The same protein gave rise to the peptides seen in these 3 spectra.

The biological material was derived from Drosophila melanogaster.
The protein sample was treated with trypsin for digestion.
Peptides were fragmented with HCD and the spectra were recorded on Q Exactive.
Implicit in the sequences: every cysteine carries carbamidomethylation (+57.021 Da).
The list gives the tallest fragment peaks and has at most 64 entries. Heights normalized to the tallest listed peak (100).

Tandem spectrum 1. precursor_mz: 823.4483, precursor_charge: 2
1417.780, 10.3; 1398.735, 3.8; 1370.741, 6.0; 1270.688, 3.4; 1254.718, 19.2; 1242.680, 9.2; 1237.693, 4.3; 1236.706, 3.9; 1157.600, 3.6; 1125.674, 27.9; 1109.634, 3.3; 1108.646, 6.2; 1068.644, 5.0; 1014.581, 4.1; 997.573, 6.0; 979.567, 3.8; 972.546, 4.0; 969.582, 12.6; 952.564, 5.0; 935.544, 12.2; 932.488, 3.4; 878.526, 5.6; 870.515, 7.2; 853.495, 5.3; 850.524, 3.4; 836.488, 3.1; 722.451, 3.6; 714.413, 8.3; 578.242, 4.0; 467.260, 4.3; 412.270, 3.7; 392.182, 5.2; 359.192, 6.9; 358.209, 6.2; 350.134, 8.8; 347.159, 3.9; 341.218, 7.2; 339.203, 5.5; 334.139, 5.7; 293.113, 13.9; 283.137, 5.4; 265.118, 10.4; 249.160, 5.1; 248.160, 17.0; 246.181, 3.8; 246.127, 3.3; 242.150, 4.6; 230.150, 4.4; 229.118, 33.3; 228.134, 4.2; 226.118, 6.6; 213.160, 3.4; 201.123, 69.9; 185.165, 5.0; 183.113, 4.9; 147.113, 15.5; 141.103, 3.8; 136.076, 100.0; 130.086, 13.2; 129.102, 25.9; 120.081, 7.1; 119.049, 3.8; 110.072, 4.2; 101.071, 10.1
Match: DLYEGVVRPQLQTK (very strong)
Labelled peaks:
* 101.07 = imm Q
* 129.10 = y1-H2O+
* 130.09 = y1-NH3+
* 136.08 = imm Y
* 147.11 = y1+
* 201.12 = a2+
* 226.12 = internal PQ
* 229.12 = b2+
* 230.15 = y2-H2O+
* 242.15 = internal QL
* 248.16 = y2+
* 265.12 = internal YE-CO
* 293.11 = internal YE
* 339.20 = internal PQL
* 350.13 = internal YEG
* 358.21 = y3-H2O+
* 359.19 = y3-NH3+
* 392.18 = b3+
* 412.27 = internal GVVR
* 467.26 = internal PQLQ
* 578.24 = b5+
* 714.41 = y6+
* 853.50 = y7-NH3+
* 870.52 = y7+
* 932.49 = b8+
* 952.56 = y8-NH3+
* 969.58 = y8+
* 1068.64 = y9+
* 1108.65 = y10-NH3+
* 1125.67 = y10+
* 1157.60 = b10+
* 1236.71 = y11-H2O+
* 1237.69 = y11-NH3+
* 1242.68 = a11+
* 1254.72 = y11+
* 1270.69 = b11+
* 1370.74 = a12+
* 1398.74 = b12+
* 1417.78 = y12+

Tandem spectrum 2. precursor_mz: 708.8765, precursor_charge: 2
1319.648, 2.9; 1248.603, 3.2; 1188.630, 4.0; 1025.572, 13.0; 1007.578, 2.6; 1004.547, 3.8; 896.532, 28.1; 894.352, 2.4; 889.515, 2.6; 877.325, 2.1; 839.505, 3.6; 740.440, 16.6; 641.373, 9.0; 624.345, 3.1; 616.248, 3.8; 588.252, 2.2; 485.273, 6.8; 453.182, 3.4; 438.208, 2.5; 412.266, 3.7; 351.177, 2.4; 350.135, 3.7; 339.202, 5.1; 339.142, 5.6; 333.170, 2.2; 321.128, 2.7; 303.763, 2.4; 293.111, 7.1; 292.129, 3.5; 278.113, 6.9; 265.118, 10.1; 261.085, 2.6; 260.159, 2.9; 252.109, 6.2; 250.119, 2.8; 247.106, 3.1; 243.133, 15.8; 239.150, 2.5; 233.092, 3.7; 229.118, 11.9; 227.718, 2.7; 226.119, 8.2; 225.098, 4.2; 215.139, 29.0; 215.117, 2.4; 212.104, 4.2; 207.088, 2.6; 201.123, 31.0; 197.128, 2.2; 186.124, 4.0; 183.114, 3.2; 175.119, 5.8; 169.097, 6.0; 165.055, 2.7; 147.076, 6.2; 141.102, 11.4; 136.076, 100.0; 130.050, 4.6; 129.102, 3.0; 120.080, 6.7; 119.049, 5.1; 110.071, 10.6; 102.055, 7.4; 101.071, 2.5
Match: DLYEGVVRPQLQ (very strong)
Labelled peaks:
* 101.07 = imm Q
* 102.06 = imm E
* 130.05 = y1-NH3+
* 136.08 = imm Y
* 147.08 = y1+
* 201.12 = a2+
* 226.12 = internal PQ
* 229.12 = b2+
* 243.13 = y2-NH3+
* 260.16 = y2+
* 265.12 = internal YE-CO
* 293.11 = internal YE
* 339.20 = internal PQL
* 350.14 = internal YEG
* 412.27 = internal GVVR
* 485.27 = y4+
* 624.35 = y5-NH3+
* 641.37 = y5+
* 740.44 = y6+
* 839.51 = y7+
* 896.53 = y8+
* 1007.58 = y9-H2O+
* 1025.57 = y9+
* 1188.63 = y10+

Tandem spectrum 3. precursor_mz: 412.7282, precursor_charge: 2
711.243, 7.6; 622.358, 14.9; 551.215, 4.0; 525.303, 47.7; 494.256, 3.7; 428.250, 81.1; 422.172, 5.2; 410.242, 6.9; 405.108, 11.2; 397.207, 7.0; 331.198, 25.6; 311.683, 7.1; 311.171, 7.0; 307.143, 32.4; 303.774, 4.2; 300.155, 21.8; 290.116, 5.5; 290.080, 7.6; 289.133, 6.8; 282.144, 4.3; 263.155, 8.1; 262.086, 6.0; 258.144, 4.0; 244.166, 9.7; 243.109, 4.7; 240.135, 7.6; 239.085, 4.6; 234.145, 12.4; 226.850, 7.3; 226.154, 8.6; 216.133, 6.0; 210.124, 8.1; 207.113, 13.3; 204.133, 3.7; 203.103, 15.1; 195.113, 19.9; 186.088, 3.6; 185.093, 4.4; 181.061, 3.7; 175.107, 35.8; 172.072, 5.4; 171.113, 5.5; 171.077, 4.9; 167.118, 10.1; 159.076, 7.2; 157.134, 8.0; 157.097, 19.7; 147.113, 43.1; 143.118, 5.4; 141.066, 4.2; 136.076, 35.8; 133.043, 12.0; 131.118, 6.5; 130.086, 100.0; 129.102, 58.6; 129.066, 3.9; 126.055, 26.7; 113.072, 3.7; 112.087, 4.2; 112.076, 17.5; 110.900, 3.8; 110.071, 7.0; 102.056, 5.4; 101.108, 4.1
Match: TTPPPPSK (very strong)
Labelled peaks:
* 101.11 = imm K
* 129.10 = y1-H2O+
* 130.09 = y1-NH3+
* 147.11 = y1+
* 167.12 = internal PP-CO
* 175.11 = a2+
* 185.09 = b2-H2O+
* 195.11 = internal PP
* 203.10 = b2+
* 216.13 = y2-H2O+
* 234.15 = y2+
* 263.16 = y5++
* 282.14 = b3-H2O+
* 300.16 = b3+
* 311.68 = y6++
* 331.20 = y3+
* 397.21 = b4+
* 410.24 = y4-H2O+
* 428.25 = y4+
* 494.26 = b5+
* 525.30 = y5+
* 622.36 = y6+

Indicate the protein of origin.
Neuroligin (Nlg2, Q6NR70).

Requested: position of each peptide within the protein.
DLYEGVVRPQLQ (849-860), DLYEGVVRPQLQTK (849-862), TTPPPPSK (878-885).

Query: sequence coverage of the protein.
The covered part amounts to 22 of 1248 residues (2%).